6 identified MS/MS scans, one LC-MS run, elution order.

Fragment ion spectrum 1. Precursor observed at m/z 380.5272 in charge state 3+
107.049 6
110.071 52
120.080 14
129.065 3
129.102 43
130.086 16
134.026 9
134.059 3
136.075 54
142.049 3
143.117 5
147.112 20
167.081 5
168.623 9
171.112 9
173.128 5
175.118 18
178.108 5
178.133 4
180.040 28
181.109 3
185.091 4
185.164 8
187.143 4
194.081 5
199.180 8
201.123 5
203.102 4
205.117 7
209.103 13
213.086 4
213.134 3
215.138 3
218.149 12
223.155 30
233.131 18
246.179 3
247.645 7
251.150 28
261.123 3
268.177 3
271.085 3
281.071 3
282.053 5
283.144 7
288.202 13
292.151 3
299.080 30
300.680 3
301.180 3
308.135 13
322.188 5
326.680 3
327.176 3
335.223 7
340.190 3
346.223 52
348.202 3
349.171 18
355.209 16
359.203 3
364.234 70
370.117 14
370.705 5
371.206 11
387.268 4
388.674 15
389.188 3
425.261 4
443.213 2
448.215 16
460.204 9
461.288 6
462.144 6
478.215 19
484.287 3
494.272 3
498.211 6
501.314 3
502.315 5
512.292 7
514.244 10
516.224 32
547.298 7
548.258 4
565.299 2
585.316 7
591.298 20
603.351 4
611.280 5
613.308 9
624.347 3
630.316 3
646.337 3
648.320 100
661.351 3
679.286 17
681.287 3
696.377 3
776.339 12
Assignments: 364.234: b3, 136.075: immonium Y, 346.223: b3-H2O, 110.071: immonium H, 129.102: y1-H2O, 516.224: y4, 223.155: a2, 251.150: b2, 147.112: y1, 679.286: y5, 355.209: y3, 130.086: y1-NH3, 388.674: y6^2, 370.117: internal C[+58.0055]HA, 776.339: y6, 218.149: y2, 461.288: b4, 462.144: internal YC[+58.0055]H, 498.211: y4-H2O, 178.108: y3^2, 201.123: y2-NH3, 624.347: b5
Best candidate: HIIPYC[+58.0055]HAK
Certainty: 0.90
Lower-ranked matches: nothing close

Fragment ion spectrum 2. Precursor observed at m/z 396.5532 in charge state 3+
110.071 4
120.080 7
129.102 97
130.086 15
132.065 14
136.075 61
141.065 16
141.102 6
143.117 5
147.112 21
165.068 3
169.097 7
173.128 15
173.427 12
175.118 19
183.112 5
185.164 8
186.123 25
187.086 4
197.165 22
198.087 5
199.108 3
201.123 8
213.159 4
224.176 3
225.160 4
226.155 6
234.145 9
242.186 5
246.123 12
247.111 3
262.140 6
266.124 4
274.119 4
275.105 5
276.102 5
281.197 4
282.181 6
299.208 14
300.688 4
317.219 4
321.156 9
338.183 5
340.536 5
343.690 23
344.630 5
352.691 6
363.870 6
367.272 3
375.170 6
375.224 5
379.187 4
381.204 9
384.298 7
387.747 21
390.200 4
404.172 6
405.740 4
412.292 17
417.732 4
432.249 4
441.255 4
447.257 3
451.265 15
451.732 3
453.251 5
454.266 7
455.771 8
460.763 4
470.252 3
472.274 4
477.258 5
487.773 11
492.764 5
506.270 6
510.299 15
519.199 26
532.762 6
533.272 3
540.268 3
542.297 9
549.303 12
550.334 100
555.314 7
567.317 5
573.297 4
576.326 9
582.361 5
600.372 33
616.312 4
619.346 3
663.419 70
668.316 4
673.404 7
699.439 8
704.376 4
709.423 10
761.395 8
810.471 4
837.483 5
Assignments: 129.102: y1-H2O, 600.372: y5, 186.123: a2, 147.112: y1, 130.086: y1-NH3, 487.773: y8^2, 699.439: y6, 455.771: y8-CH4SO^2, 262.140: y2, 582.361: y5-H2O, 375.224: y3, 810.471: y7-NH3, 405.740: y7-NH3^2, 668.316: b6-NH3, 300.688: y5^2
Best candidate: NVM[Oxidation]QVPKLDK
Certainty: 0.90
Lower-ranked matches: nothing close
Molecular formula: C51H90N14O16S
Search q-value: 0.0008
Species: Enterocloster citroniae
Order not shown by the fragments: N1-V2, M3-Q4, P6-K7

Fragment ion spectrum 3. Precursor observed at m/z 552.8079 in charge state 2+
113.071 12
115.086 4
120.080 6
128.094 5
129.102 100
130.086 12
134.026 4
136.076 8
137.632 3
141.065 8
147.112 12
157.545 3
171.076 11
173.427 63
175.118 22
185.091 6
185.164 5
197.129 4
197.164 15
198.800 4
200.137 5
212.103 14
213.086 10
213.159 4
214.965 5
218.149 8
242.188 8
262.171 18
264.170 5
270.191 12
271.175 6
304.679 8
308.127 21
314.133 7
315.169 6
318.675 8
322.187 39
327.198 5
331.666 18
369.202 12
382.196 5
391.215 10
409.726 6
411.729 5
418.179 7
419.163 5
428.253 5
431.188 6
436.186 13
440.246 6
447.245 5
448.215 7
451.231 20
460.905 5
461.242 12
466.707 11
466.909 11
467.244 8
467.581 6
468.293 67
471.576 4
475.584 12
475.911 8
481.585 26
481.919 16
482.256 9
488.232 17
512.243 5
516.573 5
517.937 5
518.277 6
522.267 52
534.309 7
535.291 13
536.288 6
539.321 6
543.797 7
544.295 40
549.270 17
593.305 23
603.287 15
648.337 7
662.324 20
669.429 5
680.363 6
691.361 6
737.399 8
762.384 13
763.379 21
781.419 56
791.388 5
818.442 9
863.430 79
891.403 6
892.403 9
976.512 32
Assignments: 129.102: y1-H2O, 863.430: y7, 544.295: parent-NH3^2, 976.512: y8, 308.127: y2, 549.270: y4, 436.186: y3, 762.384: y6, 147.112: y1, 130.086: y1-NH3, 242.188: b2, 648.337: y5, 543.797: parent-H2O^2, 418.179: y3-H2O, 539.321: b5-NH3, 315.169: internal TNV, 440.246: b4-NH3, 428.253: internal ITNV, 419.163: y3-NH3, 669.429: b6
Best candidate: KITNVIQC[+58.0055]K
Certainty: 0.90
Lower-ranked matches: nothing close
Species: Enterocloster hominis

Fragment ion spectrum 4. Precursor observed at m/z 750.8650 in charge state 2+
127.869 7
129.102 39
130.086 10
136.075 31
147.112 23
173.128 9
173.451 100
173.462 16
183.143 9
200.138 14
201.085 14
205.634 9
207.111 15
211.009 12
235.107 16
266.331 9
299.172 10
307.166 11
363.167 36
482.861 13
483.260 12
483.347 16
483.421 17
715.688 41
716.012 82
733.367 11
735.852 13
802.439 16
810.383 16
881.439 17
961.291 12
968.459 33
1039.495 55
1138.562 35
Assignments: 1039.495: y9, 129.102: y1-H2O, 363.167: b3, 1138.562: y10, 968.459: y8, 136.075: immonium Y, 147.112: y1, 881.439: y7, 235.107: b2, 810.383: y6, 207.111: a2, 299.172: internal AQV, 130.086: y1-NH3
Best candidate: YAQVASAEEIEYK
Certainty: 0.99
Lower-ranked matches: nothing close
Molecular formula: C67H101N15O24
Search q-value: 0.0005
Species: Enterocloster hominis
Order not shown by the fragments: Y1-A2, E8-Y12

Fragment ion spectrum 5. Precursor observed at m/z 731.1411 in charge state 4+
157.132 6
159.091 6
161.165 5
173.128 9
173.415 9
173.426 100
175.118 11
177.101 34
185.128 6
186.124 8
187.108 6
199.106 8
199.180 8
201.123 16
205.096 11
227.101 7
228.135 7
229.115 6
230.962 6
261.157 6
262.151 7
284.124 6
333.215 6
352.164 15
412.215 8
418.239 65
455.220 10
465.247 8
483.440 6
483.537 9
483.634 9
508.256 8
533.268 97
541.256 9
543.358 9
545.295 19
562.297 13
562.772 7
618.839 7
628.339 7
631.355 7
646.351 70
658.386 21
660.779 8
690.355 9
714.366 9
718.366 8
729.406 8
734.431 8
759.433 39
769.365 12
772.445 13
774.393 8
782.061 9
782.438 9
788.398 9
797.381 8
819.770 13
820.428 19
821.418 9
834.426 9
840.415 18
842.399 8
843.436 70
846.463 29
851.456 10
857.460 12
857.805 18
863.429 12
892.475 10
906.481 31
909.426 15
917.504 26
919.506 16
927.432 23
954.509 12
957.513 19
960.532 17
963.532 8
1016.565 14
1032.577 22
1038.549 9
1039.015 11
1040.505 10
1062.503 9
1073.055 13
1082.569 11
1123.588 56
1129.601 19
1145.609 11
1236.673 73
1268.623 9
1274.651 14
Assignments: 533.268: y5, 1236.673: b10, 843.436: y16^2, 646.351: y6, 418.239: y4, 1123.588: b9, 759.433: y7, 177.101: a2, 906.481: y24^3, 846.463: y8, 917.504: y9, 1129.601: b20-H2O^2, 960.532: b8, 201.123: internal SL, 352.164: b3, 1274.651: y12, 1016.565: y10, 562.297: b9^2, 819.770: y22^3, 1073.055: b19-H2O^2, 857.460: y23^3, 1145.609: y11, 175.118: y1, 205.096: b2, 834.426: y16-H2O^2, 541.256: internal PEGKE, 173.128: internal SL-CO, 186.124: internal GK, 199.106: internal PE-CO, 465.247: b4, 412.215: internal PEGK, 734.431: b6, 618.839: b10^2, 628.339: y6-H2O, 227.101: internal PE, 262.151: y2, 284.124: internal PEG, 261.157: internal FL, 229.115: internal EV, 187.108: internal VS
Best candidate: GFFLIRPEYIPEGKEEVASLLDGVSR
Certainty: 0.99
Lower-ranked matches: nothing close
Molecular formula: C134H209N33O40
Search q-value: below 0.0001
Species: Enterocloster hominis
Order not shown by the fragments: G1-F2, I5-R6, P7-E8, P11-K14, G23-V24

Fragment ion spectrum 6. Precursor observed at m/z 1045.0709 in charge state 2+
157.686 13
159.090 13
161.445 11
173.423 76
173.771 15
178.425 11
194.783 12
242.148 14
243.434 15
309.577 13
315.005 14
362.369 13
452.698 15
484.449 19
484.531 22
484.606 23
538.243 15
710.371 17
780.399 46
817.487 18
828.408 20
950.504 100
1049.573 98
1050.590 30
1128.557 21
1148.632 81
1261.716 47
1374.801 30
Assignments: 950.504: y10, 1049.573: y11, 1148.632: y12, 1261.716: y13, 780.399: y8, 1374.801: y14, 828.408: b8, 242.148: b2
Best candidate: IQGDSDVLLVVGIGGSYLGAR
Certainty: 0.90
Lower-ranked matches: nothing close
Molecular formula: C92H153N25O30
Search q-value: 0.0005
Order not shown by the fragments: I1-Q2, G3-V7, G12-I13, G14-R21

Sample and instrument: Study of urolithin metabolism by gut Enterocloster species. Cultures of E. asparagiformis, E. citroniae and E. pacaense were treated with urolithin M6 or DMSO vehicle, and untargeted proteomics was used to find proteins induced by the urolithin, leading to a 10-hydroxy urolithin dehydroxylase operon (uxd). The sample: material: cell lysate; treatment: vehicle (DMSO); time: 4 h. For digestion, trypsin was used. Instrument used: Orbitrap Fusion.